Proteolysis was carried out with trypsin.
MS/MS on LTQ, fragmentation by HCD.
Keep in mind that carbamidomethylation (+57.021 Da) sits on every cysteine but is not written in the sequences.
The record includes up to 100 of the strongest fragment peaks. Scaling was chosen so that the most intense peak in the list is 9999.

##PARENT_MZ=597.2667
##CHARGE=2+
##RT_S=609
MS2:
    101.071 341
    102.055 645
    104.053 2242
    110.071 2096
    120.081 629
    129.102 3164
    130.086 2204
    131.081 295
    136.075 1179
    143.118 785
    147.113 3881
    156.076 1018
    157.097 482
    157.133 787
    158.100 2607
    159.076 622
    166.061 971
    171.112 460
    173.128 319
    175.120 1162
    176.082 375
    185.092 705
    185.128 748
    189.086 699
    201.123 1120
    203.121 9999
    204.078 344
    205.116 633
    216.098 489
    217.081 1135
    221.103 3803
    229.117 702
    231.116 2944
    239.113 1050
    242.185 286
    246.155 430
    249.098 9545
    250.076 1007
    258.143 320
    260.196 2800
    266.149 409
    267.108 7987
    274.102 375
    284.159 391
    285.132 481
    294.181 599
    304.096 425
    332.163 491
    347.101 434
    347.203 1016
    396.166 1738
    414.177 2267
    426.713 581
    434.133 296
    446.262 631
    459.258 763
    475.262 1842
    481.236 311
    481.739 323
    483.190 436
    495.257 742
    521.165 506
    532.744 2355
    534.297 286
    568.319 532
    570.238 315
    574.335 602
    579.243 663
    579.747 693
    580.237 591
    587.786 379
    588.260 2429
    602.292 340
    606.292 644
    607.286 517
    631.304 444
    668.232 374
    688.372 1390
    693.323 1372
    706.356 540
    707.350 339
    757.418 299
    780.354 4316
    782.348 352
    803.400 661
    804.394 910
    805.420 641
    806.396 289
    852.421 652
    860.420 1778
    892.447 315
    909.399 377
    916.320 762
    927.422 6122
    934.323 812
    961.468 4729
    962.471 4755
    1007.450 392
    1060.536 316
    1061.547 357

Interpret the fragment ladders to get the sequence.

At charge 2+, a precursor m/z of 597.2667 gives a neutral mass of 1192.519 Da.

y series | from C-terminus | start H2O + H+ (19.018):
y1 147.113: +128.095 = K
y2 260.196: +113.083 = L/I
y 446.262: +186.066 = a gap that fits W, or A + D, or E + G (order open)
y 606.292: +160.030 = C(+57.02)
y 693.323: +87.031 = S
y 780.354: +87.031 = S
y 927.422: +147.068 = F
MH+ minus the last y ion: 266.10 = a gap that fits E + H (order open)

From the N-terminus, the b series, with one proton (1.007) as its origin:
b2 267.108: +266.101 = a gap that fits E + H (order open)
b3 414.177: +147.069 = F

The steps fix (266.101 Da)FSSC(186.066 Da)LK, where a mass stands for residues that they leave open. L is written for L/I.

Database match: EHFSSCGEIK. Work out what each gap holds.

Gap 266.101 -> EH (266.102)
Gap 186.066 -> GE (186.064)
The whole peptide comes to 1192.518 Da, against 1192.519 measured.

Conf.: 99%
Peak assignments: 102.055 = a1; 110.071 = imm(H); 120.081 = imm(F); 129.102 = y1-H2O; 130.086 = y1-NH3; 147.113 = y1; 239.113 = a2; 242.185 = y2-H2O; 249.098 = b2-H2O; 260.196 = y2; 267.108 = b2; 285.132 = int HF; 347.101 = int CGE; 396.166 = b3-H2O; 414.177 = b3; 434.133 = int SCGE; 446.262 = y4; 532.744 = y9 2+; 588.260 = p-H2O 2+; 606.292 = y5; 693.323 = y6; 780.354 = y7; 916.320 = b8-H2O; 927.422 = y8
Further peaks fit a co-eluting peptide: TTPSVVAM(ox)NQK (2+, m/z 596.31): 607.286 = y5; 706.356 = y6; 803.400 = b8; 805.420 = y7